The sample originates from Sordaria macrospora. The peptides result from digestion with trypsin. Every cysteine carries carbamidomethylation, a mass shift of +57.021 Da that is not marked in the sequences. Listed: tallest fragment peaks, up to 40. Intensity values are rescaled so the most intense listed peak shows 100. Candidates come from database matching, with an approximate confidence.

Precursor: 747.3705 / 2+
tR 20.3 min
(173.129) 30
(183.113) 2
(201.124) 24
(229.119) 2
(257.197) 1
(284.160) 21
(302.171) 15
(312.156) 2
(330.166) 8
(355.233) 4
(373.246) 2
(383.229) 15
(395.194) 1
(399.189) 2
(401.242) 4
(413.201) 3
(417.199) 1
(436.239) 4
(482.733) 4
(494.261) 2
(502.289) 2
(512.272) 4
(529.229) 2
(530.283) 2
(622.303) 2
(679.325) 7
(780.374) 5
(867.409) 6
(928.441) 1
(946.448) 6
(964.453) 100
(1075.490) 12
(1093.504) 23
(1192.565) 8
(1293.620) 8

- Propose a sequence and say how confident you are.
  SITVEPSTGGESTTK
How sure: 99%

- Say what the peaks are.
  {"173.129": "a2", "183.113": "b2-H2O", "201.124": "b2", "229.119": "int. VE", "284.160": "b3-H2O", "302.171": "b3", "312.156": "int. TVE-H2O", "330.166": "int. TVE", "373.246": "a4", "383.229": "b4-H2O", "401.242": "b4", "413.201": "int. VEPS", "436.239": "y4", "482.733": "y10 2+", "502.289": "a5", "512.272": "b5-H2O", "529.229": "int. PSTGGE", "530.283": "b5", "622.303": "y6", "679.325": "y7", "780.374": "y8", "867.409": "y9", "946.448": "y10-H2O", "964.453": "y10", "1075.490": "y11-H2O", "1093.504": "y11", "1192.565": "y12", "1293.620": "y13"}

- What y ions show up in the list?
  y4, y6, y7, y8, y9, y10, y11, y12 and y13.

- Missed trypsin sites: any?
  No missed sites.

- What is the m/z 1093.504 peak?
  Identity of m/z 1093.504: y11 - the last 11 residues (EPSTGGESTTK), charge 1+.